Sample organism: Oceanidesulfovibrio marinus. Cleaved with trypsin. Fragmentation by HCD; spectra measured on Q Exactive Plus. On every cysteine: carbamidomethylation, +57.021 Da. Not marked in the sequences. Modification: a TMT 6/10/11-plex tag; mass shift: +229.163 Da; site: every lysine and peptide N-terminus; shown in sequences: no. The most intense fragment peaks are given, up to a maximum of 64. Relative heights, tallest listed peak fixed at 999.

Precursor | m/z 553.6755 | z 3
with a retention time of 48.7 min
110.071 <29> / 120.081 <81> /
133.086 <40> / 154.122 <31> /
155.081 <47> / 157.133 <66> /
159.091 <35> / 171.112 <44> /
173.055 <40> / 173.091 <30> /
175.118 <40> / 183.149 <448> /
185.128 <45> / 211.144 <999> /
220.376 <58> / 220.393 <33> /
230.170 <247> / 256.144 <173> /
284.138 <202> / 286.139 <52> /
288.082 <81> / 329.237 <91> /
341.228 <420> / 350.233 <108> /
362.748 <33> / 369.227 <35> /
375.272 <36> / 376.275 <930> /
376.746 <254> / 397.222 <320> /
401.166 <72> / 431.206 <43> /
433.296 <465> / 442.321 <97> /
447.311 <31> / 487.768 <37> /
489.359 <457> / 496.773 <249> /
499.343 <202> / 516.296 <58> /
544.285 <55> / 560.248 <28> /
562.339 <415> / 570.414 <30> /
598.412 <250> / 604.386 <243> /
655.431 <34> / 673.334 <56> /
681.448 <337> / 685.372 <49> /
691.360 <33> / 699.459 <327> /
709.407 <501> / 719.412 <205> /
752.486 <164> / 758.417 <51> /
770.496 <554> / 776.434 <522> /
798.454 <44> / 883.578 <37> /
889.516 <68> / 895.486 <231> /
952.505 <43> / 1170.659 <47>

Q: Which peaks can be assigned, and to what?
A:
mz,ion
376.275,y(1) +K
489.359,y(2) +L
604.386,y(3) +D
719.412,y(4) +D
776.434,y(5) +G
889.516,y(6) +L
329.237,b(1) +V
442.321,b(2) +L
499.343,b(3) +G
598.412,b(4) +V
699.459,b(5) +T
770.496,b(6) +A
883.578,b(7) +L
1170.659,b(10) +GDD
758.417,y(5)-H2O
681.448,b(5)-H2O
752.486,b(6)-H2O
570.414,a(4)
155.081,int TA-H2O
157.133,int AL-CO
171.112,int LG
173.055,int GD
173.091,int TA
185.128,int AL
286.139,int LGD
288.082,int GDD
401.166,int LGDD
230.170,intact tag

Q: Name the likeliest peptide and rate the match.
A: {"VLGVTALGDDLK": "99%"}

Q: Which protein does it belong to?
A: Phosphoribosylamine--glycine ligase (purD, A0ABX6NHR4), residues 381 to 392.

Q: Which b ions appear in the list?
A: b1, b2, b3, b4, b5, b6, b7 and b10.

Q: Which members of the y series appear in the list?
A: y1, y2, y3, y4, y5 and y6.

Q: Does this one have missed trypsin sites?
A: Missed cleavages: none.